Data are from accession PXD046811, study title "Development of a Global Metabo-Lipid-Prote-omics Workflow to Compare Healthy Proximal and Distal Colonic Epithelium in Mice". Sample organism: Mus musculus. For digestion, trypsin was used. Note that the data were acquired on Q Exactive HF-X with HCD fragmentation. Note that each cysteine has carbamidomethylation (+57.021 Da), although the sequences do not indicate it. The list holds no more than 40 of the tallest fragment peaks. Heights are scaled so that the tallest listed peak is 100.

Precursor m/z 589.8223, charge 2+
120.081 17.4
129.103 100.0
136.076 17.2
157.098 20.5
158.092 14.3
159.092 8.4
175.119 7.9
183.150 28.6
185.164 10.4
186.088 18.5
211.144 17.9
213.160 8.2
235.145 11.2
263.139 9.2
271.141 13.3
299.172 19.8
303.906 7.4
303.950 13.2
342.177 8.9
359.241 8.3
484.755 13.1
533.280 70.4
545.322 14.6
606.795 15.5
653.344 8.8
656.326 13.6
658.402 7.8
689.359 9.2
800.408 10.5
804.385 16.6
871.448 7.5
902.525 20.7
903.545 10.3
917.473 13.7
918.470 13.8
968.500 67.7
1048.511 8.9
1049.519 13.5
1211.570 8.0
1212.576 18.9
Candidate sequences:
  LPPAFFSPFR [99%]
Modified residues: none; Elemental formula: C60H83N13O12; Calculated monoisotopic mass: 1177.6284 Da; Mass error: +1.4 ppm; Share of listed intensity explained: 37%; Source protein: Calpain-13 (Capn13, Q3UW68); Residues: 417-426
Fragment annotation: 175.119: y1 +R, 653.344: y5, 800.408: y6 +F, 871.448: y7 +A, 968.500: y8 +P, 484.755: y8++, 533.280: y9++ +P, 211.144: b2 +LP, 158.092: y1-NH3, 183.150: a2, 120.081: imm(F)
Apparently also in the isolation window: GVNAIVYMIDAADREK, charge 3, m/z 588.97; its peaks: 157.098: b2, 271.141: b3, 342.177: b4, 689.359: y6, 804.385: y7, 917.473: y8, 1048.511: y9, 1211.570: y10